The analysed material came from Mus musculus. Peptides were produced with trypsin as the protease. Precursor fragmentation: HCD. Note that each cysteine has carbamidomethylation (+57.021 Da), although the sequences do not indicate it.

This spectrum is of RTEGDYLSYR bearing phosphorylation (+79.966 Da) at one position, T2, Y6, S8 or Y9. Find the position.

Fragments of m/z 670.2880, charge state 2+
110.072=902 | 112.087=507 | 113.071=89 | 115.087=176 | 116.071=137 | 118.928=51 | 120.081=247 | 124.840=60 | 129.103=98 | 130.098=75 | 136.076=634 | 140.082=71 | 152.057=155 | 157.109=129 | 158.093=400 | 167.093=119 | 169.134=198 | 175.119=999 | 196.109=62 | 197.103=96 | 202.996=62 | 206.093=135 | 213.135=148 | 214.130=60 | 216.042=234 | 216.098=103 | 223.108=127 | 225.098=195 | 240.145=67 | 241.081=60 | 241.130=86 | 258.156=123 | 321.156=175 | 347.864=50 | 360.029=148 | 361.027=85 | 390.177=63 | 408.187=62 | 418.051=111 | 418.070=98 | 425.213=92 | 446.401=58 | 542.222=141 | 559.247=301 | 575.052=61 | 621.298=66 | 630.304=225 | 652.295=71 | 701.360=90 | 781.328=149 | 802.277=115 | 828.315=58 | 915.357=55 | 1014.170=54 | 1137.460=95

Fits Y6, not S8: y3 at 425.213, b6 at 802.277 and b7 at 915.357. Ion evidence (y3 at 425.213, b6 at 802.277 and b7 at 915.357) fits Y6, not Y9. The signal assigned to b2 at 258.156, b5 at 559.247 and y5 at 781.328 is compatible with Y6 and not with T2. The site turns out to be Y6: RTEGDY(ph)LSYR.

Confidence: 99%
Identified fragments: 112.087 is immonium R-NH3; 136.076 is immonium Y; 157.109 is y1-H2O; 158.093 is y1-NH3; 175.119 is y1; 216.042 is immonium Y(ph); 240.145 is b2-H2O; 241.130 is b2-NH3; 258.156 is b2; 321.156 is y2-NH3; 408.187 is y3-NH3; 425.213 is y3; 542.222 is b5-NH3; 559.247 is b5; 621.298 is precursor-H3PO4 2+; 781.328 is y5; 802.277 is b6; 915.357 is b7